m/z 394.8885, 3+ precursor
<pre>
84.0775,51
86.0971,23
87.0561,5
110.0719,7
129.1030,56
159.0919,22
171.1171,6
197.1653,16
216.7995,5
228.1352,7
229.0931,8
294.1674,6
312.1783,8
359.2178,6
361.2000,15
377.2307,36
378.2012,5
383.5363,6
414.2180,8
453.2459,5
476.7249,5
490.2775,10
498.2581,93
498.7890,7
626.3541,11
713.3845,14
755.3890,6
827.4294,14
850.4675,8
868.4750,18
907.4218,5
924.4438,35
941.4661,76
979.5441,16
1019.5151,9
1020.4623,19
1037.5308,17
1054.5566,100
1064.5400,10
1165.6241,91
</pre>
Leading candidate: KINNSKHRW
Probability correct: 0.99
Error: +1.6 ppm; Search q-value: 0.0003; Source protein: HEAT repeat-containing protein 1 (HEATR1, Q9H583); Protein positions: 152-160; Observed mass: 1181.644 Da
Explained peaks: 86.0971 is imm. L/I; 87.0561 is imm. N; 110.0719 is imm. H; 159.0919 is imm. W; 228.1352 is int. IN; 229.0931 is int. NN; 294.1674 is int. HR; 361.2000 is y2; 414.2180 is y6 2+; 453.2459 is b4-NH3; 498.2581 is y3; 626.3541 is y4; 713.3845 is y5; 827.4294 is y6; 924.4438 is y7-NH3; 941.4661 is y7; 1037.5308 is y8-NH3; 1054.5566 is y8

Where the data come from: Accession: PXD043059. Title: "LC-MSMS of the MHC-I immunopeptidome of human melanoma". The sample was prepared from Homo sapiens. Sample details: extract: MHC class I immunoprecipitated peptides. Which protease was used? None; the peptides were measured undigested. Data were collected on orbitrap.